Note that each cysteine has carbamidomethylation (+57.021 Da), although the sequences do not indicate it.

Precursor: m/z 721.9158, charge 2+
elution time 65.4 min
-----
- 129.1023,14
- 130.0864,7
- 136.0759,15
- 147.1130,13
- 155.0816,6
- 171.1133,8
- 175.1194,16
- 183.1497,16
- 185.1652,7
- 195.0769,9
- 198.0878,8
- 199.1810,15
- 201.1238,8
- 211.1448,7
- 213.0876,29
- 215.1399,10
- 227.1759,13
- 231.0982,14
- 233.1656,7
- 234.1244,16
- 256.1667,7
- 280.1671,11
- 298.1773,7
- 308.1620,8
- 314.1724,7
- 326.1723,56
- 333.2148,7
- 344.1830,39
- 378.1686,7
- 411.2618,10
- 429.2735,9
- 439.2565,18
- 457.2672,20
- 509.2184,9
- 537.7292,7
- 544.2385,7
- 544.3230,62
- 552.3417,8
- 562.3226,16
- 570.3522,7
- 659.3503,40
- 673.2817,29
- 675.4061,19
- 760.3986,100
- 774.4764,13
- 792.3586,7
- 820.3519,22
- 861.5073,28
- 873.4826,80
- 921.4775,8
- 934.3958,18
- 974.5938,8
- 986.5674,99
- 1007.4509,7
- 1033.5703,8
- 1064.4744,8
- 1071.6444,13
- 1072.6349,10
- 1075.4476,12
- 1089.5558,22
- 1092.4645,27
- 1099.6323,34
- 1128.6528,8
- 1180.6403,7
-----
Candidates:
* ITELLNDVERLK	90%
Mods: none
Calculated monoisotopic mass: 1441.8140 Da
Mass error: +2.1 ppm
Matched intensity: 32%
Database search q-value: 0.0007
Species: Zalophus californianus
Observed mass: 1441.817 Da
Order not shown by the fragments: I1-T2, N6-L11
Labelled peaks:
- 129.1023: y1-H2O
- 130.0864: y1-NH3
- 147.1130: y1
- 215.1399: b2
- 326.1723: b3-H2O
- 344.1830: b3
- 429.2735: a4
- 439.2565: b4-H2O
- 457.2672: b4
- 552.3417: b5-H2O
- 570.3522: b5
- 873.4826: y7
- 986.5674: y8
Further peaks fit a co-eluting peptide: REEEEFNTGPLSVLTQSVK (3+), giving y3 333.2148, b4 544.2385, y5 562.3226, b5 673.2817, y6 675.4061, y7 774.4764, b6 820.3519, y8 861.5073, b7 934.3958, y9 974.5938, y10 1071.6444, b9 1092.4645

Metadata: The analysed material came from Zalophus californianus. Sample conditions: material: cerebrospinal fluid; setting: stranded animals in rehabilitation, collected post-mortem. The protease here was trypsin. Mass spectrometer: Orbitrap Fusion Lumos.